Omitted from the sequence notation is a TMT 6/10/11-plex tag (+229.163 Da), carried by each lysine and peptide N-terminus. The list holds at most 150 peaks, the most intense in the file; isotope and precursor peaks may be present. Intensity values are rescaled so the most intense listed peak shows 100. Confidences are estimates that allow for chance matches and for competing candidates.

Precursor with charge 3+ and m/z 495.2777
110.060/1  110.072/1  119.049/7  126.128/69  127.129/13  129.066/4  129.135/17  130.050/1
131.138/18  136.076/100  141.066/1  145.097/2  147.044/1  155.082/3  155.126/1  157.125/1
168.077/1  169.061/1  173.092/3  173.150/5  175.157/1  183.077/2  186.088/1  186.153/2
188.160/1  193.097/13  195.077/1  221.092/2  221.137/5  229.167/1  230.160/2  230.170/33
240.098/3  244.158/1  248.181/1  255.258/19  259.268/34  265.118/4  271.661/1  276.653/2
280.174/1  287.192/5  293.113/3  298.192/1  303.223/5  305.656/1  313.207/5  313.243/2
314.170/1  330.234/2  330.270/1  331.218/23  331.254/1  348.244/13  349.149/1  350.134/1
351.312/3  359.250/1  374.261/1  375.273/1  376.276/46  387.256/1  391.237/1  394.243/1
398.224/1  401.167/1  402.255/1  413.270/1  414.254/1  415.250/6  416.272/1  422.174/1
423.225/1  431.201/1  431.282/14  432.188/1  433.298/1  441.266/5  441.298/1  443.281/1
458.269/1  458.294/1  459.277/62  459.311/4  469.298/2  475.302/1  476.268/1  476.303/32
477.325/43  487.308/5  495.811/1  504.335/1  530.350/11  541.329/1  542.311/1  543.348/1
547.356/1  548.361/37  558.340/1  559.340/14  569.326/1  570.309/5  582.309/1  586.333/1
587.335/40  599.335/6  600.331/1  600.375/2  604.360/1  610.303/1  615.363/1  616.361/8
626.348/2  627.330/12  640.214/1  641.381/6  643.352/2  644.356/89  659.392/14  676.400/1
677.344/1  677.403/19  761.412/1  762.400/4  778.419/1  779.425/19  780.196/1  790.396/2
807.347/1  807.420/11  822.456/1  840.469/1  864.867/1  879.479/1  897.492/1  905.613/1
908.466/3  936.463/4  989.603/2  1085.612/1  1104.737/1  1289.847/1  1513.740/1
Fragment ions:
mz,ion
376.276,y1
477.325,y2
548.361,y3
677.403,y4
840.469,y5
897.492,y6
331.218,b1
459.277,b2
587.335,b3
644.356,b4
807.420,b5
936.463,b6
359.250,y1-NH3
459.311,y2-H2O
230.160,y2-H2O++
530.350,y3-H2O
659.392,y4-H2O
822.456,y5-H2O
879.479,y6-H2O
441.266,b2-H2O
569.326,b3-H2O
570.309,b3-NH3
626.348,b4-H2O
627.330,b4-NH3
790.396,b5-NH3
303.223,a1
431.282,a2
559.340,a3
616.361,a4
779.425,a5
908.466,a6
145.097,int AT-CO
155.082,int AT-H2O
173.092,int AT
186.088,int QG
193.097,int GY-CO
221.092,int GY
265.118,int YE-CO
293.113,int YE
349.149,int QGY
350.134,int GYE
136.076,Imm-Y
230.170,whole tag
126.128,reporter
127.129,reporter
129.135,reporter
131.138,reporter
ID: TQQGYEATK
Probability: 0.99
Elemental formula: C59[13C]8H108N14[15N]2O21 | Matched intensity: 77% | Protein match: Seed biotin-containing protein SBP65 (KIW84_057599, A0A9D4X1H4) | Stretches of unproven order: none

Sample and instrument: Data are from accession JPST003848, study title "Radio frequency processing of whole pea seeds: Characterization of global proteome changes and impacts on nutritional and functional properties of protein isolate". The sample under study is from Lathyrus oleraceus subsp. oleraceus. Experimental condition: material: seed protein isolate. Cleaved with trypsin. Instrument: Q Exactive.